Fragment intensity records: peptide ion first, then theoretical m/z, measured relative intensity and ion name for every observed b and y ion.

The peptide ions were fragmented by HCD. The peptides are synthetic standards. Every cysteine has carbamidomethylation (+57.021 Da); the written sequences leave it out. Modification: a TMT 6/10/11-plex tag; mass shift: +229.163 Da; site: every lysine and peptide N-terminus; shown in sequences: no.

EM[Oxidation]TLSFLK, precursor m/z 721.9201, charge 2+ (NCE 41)
359.213 87% (b1), 376.276 100% (y1), 489.360 52% (y2), 506.248 9% (b2), 607.296 8% (b3)
636.428 43% (y3), 720.380 6% (b4), 723.460 57% (y4), 807.412 7% (b5), 836.544 69% (y5)
937.592 18% (y6), 954.480 3% (b6), 1067.564 2% (b7)

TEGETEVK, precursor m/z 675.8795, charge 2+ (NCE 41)
331.218 47% (b1), 376.276 99% (y1), 460.260 70% (b2), 475.344 60% (y2), 517.282 10% (b3)
604.387 12% (y3), 646.325 52% (b4), 705.434 46% (y4), 747.372 32% (b5), 834.477 7% (y5)
876.415 100% (b6), 891.498 45% (y6), 975.483 38% (b7), 1020.541 9% (y7)

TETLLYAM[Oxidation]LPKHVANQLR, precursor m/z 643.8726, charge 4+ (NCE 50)
175.119 37% (y1), 288.203 8% (y2), 331.218 17% (b1), 416.262 3% (y3), 431.265 1% (y9^3)
460.260 64% (b2), 530.305 5% (y4), 561.308 100% (b3), 597.867 3% (y8^2), 601.342 20% (y5)
646.393 44% (y9^2), 674.392 81% (b4), 700.410 13% (y6), 702.935 3% (y10^2), 787.476 51% (b5)
837.469 13% (y7), 950.540 9% (b6), 1021.577 5% (b7), 1194.727 2% (y8), 1291.780 5% (y9)
1404.864 1% (y10)

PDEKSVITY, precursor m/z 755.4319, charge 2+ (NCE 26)
283.129 4% (y2), 442.250 22% (b2), 464.779 6% (b4^2), 508.295 6% (b5^2), 557.829 49% (b6^2)
571.292 5% (b3), 614.371 100% (b7^2), 664.895 65% (b8^2), 939.571 5% (y6), 1015.582 1% (b5)
1068.614 22% (y7), 1114.651 4% (b6), 1183.641 1% (y8), 1227.735 3% (b7)

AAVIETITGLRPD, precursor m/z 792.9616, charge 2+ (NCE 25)
231.098 17% (y2), 301.207 26% (b1), 372.244 24% (b2), 387.199 13% (y3), 471.313 29% (b3)
557.304 7% (y5), 584.397 17% (b4), 658.352 9% (y6), 677.916 100% (b11^2), 713.440 24% (b5)
814.487 11% (b6), 872.484 24% (y8), 927.571 8% (b7), 1001.526 10% (y9), 1028.619 8% (b8)
1114.610 24% (y10), 1213.679 13% (y11), 1284.716 14% (y12)